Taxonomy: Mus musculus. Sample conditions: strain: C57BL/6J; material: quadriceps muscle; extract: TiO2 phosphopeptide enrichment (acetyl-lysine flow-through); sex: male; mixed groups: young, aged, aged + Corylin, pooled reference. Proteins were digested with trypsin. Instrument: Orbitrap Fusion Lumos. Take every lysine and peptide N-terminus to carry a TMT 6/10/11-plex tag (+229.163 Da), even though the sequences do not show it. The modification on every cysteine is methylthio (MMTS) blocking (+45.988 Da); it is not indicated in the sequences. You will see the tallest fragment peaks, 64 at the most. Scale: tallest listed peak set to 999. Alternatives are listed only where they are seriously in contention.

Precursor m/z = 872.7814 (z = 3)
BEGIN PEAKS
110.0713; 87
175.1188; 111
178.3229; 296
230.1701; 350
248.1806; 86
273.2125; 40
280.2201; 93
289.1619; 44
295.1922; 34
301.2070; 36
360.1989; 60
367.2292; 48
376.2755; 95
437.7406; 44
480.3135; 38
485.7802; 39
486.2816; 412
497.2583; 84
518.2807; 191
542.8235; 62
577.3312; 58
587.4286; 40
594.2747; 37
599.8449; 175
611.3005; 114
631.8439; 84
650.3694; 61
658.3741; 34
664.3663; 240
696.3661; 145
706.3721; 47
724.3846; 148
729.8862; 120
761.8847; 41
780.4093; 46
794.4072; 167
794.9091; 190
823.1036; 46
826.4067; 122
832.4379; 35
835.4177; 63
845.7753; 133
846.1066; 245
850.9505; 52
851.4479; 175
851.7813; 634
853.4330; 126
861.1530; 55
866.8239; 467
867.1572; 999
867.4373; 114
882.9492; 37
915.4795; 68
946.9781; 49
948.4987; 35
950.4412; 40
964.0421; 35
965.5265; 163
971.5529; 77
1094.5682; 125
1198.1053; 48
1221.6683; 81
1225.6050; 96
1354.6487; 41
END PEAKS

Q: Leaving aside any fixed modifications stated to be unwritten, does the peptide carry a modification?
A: Yes (oxidation on M2).

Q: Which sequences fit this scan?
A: KM(ox)EGDLNEMEIQLNHANR
ID confidence: very strong

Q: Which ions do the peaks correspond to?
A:
mz,ion
175.1188,y1
289.1619,y2
360.1989,y3
497.2583,y4
611.3005,y5
724.3846,y6
965.5265,y8
1094.5682,y9
1225.6050,y10
1354.6487,y11
587.4286,b1
518.2807,b5 2+
631.8439,b7 2+
696.3661,b8 2+
761.8847,b9 2+
826.4067,b10 2+
882.9492,b11 2+
946.9781,b12 2+
594.2747,y5-NH3
835.4177,y7-NH3
948.4987,y8-NH3
971.5529,b5-CH4SO
851.4479,prec-CH4SO 3+
110.0713,imm. H
230.1701,whole tag

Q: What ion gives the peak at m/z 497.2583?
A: At m/z 497.2583 the ion is y4, which denotes the last 4 residues (HANR), charge 1+.

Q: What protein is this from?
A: Myosin-4 (Myh4, Q5SX39), residues 1621 to 1638; the same sequence is also encoded elsewhere (other genes: 1).

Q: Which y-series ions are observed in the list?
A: y1, y2, y3, y4, y5, y6, y8, y9, y10 and y11.